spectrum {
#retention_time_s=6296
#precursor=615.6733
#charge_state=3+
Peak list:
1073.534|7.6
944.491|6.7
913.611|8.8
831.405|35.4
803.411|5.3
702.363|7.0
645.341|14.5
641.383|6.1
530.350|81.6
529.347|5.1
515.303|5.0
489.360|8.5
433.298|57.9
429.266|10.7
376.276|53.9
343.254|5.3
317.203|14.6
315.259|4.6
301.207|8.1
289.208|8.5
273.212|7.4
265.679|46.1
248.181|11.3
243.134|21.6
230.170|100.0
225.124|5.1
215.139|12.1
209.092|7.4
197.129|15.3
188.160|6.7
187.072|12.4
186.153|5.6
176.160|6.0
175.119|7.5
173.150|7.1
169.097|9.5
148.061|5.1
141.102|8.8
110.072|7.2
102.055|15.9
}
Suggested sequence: (+229.16)-AQSEGELELEPGK(+229.16) (99%)
Formula: C74[13C]8H135N17[15N]2O28; Calculated mass: 1843.9933 Da; Error: +2.6 ppm; Intensity explained: 77%; Bonds covered: 10 of 12; Protein match: DUF4399 domain-containing protein (EMIHUDRAFT_431800, R1E2C4); Species: Emiliania huxleyi; Neutral mass: 1843.998 Da; Stretches of unproven order: S3-E4, L9-E10
Assignments:
immonium E: 102.055
int EG: 187.072
int EL-CO: 215.139
int EL-H2O: 225.124
cleaved tag: 230.170
int EL: 243.134
y3++: 265.679
a1: 273.212
b1: 301.207
y1: 376.276
b2: 429.266
y2: 433.298
y3: 530.350
y4-H2O: 641.383
b4: 645.341
b5: 702.363
a6: 803.411
b6: 831.405
b7: 944.491
b8: 1073.534

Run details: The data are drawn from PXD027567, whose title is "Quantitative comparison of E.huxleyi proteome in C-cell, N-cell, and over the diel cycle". The sample was taken from Emiliania huxleyi. Proteins were cut into peptides with trypsin. Acquired on Q Exactive HF with HCD.